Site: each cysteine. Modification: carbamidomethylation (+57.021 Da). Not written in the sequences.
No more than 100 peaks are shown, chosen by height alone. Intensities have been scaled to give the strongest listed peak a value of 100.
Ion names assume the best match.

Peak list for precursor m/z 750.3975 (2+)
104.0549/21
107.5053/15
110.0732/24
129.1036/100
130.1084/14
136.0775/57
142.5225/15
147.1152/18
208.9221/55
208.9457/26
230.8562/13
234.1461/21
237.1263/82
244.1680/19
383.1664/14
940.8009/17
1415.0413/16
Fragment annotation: -
ID: no confident match
Neutral mass: 1498.780 Da

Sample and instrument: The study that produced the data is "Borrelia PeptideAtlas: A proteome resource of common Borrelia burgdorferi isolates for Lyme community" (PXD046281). The origin of the sample is Borreliella burgdorferi. The sample: strain: B31; time: stationary phase; method: Q Exactive.